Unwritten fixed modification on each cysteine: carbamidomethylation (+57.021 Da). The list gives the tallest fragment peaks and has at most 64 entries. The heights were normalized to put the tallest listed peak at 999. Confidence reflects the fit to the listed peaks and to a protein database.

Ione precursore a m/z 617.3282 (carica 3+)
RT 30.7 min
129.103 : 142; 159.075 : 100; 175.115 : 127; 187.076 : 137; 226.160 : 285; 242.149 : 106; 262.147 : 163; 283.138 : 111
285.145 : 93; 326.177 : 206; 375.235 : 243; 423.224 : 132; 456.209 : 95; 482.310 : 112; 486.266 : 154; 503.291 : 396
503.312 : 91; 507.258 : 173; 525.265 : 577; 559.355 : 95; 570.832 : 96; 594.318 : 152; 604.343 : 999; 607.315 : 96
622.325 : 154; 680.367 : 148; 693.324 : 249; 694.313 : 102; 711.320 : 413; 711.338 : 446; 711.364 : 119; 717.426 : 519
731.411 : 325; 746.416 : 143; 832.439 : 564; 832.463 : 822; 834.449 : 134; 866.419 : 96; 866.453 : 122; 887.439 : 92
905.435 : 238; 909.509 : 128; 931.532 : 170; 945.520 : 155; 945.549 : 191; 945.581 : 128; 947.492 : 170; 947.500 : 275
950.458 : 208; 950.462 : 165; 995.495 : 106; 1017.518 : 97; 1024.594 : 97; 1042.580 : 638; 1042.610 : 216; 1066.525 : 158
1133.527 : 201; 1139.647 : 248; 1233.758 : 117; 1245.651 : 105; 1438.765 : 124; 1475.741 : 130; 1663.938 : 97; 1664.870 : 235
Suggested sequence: GEPKPDSPPLDLTQLSR (99%)
Precursor mass error: +2.5 ppm
Explained intensity: 53%
Backbone bonds with an ion: 10 of 16
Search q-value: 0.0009
Assigned peaks: 262.147 y2, 375.235 y3, 503.291 y4, 604.343 y5, 717.426 y6, 832.463 y7, 945.549 y8, 1042.580 y9, 1139.647 y10, 1438.765 y13, 711.338 b7, 905.435 b9, 1133.527 b11, 1475.741 b14, 486.266 y4-NH3, 1024.594 y9-H2O, 711.364 y13-NH3++, 693.324 b7-H2O, 694.313 b7-NH3, 887.439 b9-H2O, 159.075 a2, 242.149 int. QL, 423.224 int. PPLD, 525.265 int. PKPDS, 622.325 int. PKPDSP

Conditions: Sample organism: Schistosoma haematobium. The peptides result from digestion with trypsin. The experiment used TripleTOF 5600 as its mass spectrometer.